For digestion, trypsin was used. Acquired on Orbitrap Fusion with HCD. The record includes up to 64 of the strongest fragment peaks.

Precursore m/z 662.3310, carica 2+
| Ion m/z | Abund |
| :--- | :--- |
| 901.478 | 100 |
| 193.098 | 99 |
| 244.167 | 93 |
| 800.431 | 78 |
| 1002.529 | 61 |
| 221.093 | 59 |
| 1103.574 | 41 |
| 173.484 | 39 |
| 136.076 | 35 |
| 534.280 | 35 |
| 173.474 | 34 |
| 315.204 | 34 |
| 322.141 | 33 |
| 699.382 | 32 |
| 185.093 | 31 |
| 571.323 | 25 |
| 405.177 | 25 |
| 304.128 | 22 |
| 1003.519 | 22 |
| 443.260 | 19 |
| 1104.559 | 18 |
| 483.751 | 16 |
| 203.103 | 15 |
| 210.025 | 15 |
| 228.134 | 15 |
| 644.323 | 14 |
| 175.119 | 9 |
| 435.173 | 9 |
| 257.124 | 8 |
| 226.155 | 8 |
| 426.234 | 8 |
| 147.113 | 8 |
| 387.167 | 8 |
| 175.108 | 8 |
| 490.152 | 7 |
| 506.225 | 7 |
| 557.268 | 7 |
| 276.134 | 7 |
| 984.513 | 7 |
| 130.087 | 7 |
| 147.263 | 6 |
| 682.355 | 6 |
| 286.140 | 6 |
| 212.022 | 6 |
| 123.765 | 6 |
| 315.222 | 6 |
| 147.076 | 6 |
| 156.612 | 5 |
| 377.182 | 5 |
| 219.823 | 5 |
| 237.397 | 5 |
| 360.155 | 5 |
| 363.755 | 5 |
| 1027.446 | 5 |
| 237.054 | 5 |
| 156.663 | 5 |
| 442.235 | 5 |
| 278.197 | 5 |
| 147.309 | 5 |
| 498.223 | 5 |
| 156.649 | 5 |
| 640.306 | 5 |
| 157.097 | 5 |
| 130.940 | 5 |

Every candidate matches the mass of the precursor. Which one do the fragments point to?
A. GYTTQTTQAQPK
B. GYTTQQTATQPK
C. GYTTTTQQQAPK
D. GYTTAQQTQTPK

Best fit: C
Matched ions (b and y): 9 for A, 7 for B, 12 for C and 7 for D.

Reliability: 0.99
Ion assignments: 130.087 (y1-NH3), 136.076 (imm Y), 147.113 (y1), 175.108 (internal TT-CO), 185.093 (internal TT-H2O), 193.098 (a2), 203.103 (internal TT), 221.093 (b2), 226.155 (y2-H2O), 244.167 (y2), 257.124 (internal QQ), 304.128 (b3-H2O), 315.204 (y3), 322.141 (b3), 405.177 (b4-H2O), 426.234 (y4-NH3), 442.235 (y8-H2O++), 443.260 (y4), 506.225 (b5-H2O), 571.323 (y5), 682.355 (y6-NH3), 699.382 (y6), 800.431 (y7), 901.478 (y8), 984.513 (y9-H2O), 1002.529 (y9), 1103.574 (y10)